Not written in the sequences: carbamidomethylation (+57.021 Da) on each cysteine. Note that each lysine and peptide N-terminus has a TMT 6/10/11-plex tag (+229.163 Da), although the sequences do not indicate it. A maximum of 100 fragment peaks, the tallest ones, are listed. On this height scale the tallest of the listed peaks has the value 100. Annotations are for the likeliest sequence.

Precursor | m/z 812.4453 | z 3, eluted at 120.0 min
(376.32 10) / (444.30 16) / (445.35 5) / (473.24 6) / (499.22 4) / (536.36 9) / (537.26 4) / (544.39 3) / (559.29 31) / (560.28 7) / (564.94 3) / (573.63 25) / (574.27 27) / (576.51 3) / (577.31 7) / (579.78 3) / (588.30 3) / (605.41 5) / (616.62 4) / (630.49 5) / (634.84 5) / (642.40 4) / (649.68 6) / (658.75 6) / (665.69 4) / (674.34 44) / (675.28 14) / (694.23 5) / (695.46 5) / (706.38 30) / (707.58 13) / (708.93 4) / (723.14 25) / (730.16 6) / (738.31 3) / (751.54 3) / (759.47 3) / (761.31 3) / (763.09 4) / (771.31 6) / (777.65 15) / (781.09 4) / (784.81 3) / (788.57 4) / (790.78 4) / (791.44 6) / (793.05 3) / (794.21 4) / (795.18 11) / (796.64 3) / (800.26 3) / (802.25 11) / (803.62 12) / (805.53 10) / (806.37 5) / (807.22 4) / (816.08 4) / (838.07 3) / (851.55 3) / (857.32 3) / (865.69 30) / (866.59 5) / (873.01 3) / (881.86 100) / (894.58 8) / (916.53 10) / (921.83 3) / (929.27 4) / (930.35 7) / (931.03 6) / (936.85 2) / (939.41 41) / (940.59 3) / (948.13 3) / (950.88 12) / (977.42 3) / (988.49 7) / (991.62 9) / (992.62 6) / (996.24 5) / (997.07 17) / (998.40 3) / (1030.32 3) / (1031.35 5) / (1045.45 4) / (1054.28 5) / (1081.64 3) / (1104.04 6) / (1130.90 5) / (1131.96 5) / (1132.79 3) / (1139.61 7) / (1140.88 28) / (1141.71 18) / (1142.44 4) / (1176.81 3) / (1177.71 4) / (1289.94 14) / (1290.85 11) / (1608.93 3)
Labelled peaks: 376.32 [y1 +K], 536.36 [y2 +C], 706.38 [y4 +GL], 805.53 [y5 +V], 991.62 [y6 +W], 1176.81 [y8 +GQ], 1289.94 [y9 +L], 881.86 [y11++ +KD], 939.41 [y12++ +N(deam)], 444.30 [b2 +VD], 559.29 [b3 +D], 674.34 [b4 +N(deam)], 574.27 [b6++ +KD], 630.49 [b7++ +L], 723.14 [b9++ +GQ], 816.08 [b10++ +W], 865.69 [b11++ +V], 950.88 [b13++ +GL], 445.35 [b2 M+1], 537.26 [y2 M+1], 675.28 [b4 M+1], 806.37 [y5 M+1], 992.62 [y6 M+1], 1290.85 [y9 M+1]
Best candidate: VDDN(deam)KDLGQWVGLCK
Chance of being right: 0.99
Mods: deamidation on N4; Calculated monoisotopic mass: 2434.3135 Da; Intensity explained: 52%; Backbone bonds with an ion: 10 of 14; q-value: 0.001; From protein: 40S ribosomal protein S12 (PAPYR_5805, A0ABQ8UL29); Position in protein: 336-350; Organism: Paratrimastix pyriformis

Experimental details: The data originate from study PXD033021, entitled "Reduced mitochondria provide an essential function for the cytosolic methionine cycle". The origin of the sample is Paratrimastix pyriformis. Experimental condition: material: cells; tmt channels: differential centrifugation subcellular fractions (LOPIT). Cleaved with trypsin. The spectra come from Orbitrap Fusion, and fragmentation was by CID. Fragment tolerance: 0.5 m/z.